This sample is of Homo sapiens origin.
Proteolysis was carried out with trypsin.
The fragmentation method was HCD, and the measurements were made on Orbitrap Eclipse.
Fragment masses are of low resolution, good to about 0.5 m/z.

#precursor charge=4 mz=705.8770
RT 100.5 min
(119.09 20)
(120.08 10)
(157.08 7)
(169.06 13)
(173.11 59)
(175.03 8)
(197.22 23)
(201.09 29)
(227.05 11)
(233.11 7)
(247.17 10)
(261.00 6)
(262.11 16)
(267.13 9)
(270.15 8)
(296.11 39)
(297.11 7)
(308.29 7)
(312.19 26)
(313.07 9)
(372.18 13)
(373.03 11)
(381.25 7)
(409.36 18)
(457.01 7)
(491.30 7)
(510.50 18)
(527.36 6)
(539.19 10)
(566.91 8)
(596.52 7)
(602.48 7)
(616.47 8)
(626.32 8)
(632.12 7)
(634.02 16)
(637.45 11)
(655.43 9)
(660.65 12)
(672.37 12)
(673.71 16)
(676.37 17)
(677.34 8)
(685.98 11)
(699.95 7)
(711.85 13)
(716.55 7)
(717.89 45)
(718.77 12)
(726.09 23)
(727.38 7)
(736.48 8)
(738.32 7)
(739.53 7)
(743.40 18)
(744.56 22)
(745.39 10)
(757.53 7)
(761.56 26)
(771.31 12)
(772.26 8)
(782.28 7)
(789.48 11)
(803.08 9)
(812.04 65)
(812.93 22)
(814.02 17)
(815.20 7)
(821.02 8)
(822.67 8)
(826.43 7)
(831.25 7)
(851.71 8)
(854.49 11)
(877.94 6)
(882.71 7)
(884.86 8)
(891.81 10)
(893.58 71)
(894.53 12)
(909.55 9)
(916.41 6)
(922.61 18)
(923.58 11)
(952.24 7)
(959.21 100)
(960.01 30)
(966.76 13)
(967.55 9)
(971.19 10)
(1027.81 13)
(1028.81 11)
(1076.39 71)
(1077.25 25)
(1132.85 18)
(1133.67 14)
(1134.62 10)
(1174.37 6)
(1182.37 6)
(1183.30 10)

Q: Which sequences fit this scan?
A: TC[Carbamidomethyl]PVVLPPETRPLNGLGPPSTPLDHR
Confidence: 0.99
Also possible: -

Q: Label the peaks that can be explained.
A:
ion	m/z
y1	175.03
y2	312.19
y5	637.45
y6	738.32
y8	922.61
y9++	510.50
y19++	1027.81
y20+++	717.89
y22++	1182.37
b2	262.11
b5-H2O or y10++	539.19
y10 or y20++	1076.39
y8 isotope	923.58

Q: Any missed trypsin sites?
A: No missed sites.

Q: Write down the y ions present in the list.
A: y1, y2, y5, y6, y8, y9, y19, y20 and y22.

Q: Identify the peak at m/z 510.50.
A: m/z 510.50 is due to y9++, that is, the last 9 residues (PPSTPLDHR), charge 2+.

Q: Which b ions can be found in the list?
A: b2.